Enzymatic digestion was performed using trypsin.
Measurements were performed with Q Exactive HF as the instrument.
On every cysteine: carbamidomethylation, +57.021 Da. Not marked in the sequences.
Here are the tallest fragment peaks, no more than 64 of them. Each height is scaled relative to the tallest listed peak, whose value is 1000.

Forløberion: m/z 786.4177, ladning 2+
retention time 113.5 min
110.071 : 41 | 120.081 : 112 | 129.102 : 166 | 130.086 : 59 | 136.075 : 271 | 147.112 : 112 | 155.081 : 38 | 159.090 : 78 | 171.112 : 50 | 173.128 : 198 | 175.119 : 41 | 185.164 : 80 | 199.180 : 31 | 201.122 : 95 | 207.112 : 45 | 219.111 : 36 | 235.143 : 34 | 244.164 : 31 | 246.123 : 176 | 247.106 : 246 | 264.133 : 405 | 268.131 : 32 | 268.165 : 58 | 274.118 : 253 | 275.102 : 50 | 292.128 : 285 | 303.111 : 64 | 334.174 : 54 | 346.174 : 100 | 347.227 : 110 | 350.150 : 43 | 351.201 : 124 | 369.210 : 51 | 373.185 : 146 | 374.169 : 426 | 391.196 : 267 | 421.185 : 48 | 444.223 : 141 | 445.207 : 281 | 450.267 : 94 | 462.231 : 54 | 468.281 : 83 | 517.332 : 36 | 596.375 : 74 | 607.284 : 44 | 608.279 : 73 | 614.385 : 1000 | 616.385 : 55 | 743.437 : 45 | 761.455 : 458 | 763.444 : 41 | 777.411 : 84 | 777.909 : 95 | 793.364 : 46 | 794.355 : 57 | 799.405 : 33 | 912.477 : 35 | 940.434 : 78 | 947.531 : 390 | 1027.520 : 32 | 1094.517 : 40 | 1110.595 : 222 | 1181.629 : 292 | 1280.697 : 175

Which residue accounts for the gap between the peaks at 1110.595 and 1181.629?
The step is 71.034; alanine (A) has residue mass 71.037 and matches it.

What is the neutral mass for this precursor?
Multiplying (m/z − 1.00728) by 2 gives a neutral mass of 1570.821 Da.

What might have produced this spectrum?
QYVAYWFPGLTVK
Confidence in the match: very high

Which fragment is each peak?
147.112 is y(1), 347.227 is y(3), 517.332 is y(5), 614.385 is y(6), 761.455 is y(7), 947.531 is y(8), 1110.595 is y(9), 1181.629 is y(10), 1280.697 is y(11), 292.128 is b(2), 391.196 is b(3), 462.231 is b(4), 129.102 is y(1)-H2O, 130.086 is y(1)-NH3, 596.375 is y(6)-H2O, 743.437 is y(7)-H2O, 274.118 is b(2)-H2O, 275.102 is b(2)-NH3, 373.185 is b(3)-H2O, 374.169 is b(3)-NH3, 444.223 is b(4)-H2O, 445.207 is b(4)-NH3, 607.284 is b(5)-H2O, 793.364 is b(6)-H2O, 940.434 is b(7)-H2O, 264.133 is a(2), 777.411 is p-H2O^2+, 155.081 is internal PG, 171.112 is internal VA, 173.128 is internal TV-CO, 201.122 is internal TV, 268.165 is internal PGL, 334.174 is internal YVA, 350.150 is internal YW, 369.210 is internal PGLT, 421.185 is internal AYW, 468.281 is internal PGLTV, 120.081 is imm. F, 136.075 is imm. Y, 159.090 is imm. W, 777.909 is p-H2O^2+ iso1

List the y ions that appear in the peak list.
y1, y3, y5, y6, y7, y8, y9, y10 and y11.

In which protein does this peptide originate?
L-aspartate/L-glutamate permease (BATR1942_15180, A0ABN3ZE36), residues 112 to 124.

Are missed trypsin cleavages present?
Zero.

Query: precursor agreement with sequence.
Computed m/z 786.4165, giving +1.6 ppm error.